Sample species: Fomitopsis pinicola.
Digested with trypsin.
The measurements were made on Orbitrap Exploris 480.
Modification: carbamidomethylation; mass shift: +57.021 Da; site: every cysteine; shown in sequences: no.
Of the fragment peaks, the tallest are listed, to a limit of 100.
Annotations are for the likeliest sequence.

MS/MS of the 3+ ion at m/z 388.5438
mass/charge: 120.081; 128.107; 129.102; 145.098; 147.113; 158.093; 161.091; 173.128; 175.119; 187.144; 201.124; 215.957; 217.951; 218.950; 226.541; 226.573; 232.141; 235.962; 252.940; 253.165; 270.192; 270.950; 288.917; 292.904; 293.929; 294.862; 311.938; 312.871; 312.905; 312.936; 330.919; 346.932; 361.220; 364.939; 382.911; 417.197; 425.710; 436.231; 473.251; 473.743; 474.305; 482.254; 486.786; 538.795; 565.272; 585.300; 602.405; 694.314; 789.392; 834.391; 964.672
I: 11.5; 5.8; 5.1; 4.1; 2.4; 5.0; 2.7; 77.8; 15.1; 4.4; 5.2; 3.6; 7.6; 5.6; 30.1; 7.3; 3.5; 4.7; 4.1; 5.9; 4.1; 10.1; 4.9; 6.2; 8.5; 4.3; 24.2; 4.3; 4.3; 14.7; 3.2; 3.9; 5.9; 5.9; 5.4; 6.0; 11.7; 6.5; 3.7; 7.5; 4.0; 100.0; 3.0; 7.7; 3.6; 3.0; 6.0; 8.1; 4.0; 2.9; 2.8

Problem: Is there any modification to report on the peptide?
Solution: No modification to report.

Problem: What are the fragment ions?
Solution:
y1 +R 175.119
y2 +G 232.141
y4 +GF 436.231
y5 +E 565.272
y6 +E 694.314
y7^2+ +R 425.710
y8^2+ +I 482.254
y9^2+ +I 538.795
b2 +SI 201.124
y1-17 158.093
y7-17^2+ 417.197
y8-18^2+ 473.251
y8-17^2+ 473.743
a2 173.128
IR internal 270.192
F immonium 120.081

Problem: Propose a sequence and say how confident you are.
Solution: SIIREEGFGR (confidence 99%)

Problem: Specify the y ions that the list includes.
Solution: y1, y2, y4, y5, y6, y7, y8 and y9.

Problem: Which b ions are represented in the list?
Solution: b2.